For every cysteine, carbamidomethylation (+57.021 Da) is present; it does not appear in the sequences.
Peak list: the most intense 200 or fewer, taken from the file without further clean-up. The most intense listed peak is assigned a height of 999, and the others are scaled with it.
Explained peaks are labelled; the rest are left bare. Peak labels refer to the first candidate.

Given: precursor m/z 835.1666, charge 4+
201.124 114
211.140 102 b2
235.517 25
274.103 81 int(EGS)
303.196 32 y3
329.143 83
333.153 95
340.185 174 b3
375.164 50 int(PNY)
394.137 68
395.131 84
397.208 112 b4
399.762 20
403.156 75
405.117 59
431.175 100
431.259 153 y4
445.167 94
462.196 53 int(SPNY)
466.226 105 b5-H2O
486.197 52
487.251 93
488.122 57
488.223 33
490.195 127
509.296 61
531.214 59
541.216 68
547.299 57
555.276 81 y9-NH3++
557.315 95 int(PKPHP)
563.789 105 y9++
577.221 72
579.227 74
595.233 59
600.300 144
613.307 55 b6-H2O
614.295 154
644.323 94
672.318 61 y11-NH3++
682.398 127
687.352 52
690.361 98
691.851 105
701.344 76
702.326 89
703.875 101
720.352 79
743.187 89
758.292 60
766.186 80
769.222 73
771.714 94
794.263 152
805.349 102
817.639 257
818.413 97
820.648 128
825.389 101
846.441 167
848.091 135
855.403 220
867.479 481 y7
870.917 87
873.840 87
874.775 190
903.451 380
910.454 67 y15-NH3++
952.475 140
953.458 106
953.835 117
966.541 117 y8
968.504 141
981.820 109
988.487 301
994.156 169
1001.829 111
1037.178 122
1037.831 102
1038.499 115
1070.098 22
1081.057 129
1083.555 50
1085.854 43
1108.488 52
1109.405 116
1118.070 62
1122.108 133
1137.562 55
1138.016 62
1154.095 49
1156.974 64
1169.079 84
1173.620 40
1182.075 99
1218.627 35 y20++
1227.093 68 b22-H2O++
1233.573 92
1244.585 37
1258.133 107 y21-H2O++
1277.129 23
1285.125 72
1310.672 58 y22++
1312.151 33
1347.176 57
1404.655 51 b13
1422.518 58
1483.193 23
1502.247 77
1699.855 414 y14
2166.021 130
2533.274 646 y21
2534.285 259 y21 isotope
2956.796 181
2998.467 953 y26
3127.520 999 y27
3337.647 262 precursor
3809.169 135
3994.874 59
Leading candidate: (+26.02)-ALEGSFSSPNYPKPHPELAYCVWHIQVGK
Confidence: low, 40%
Other contenders: none
Measured neutral mass: 3336.637 Da

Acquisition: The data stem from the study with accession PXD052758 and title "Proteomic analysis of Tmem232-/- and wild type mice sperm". The sample was taken from Mus musculus. Sample details: material: sperm from caudal epididymis; time: 8 weeks old; multiplexed genotypes: Tmem232 knockout and wild type. Proteolysis was carried out with trypsin. Instrument | timsTOF Pro. Peaks come from MaxQuant's processed lists, in which most multiply charged fragments are given as 1+.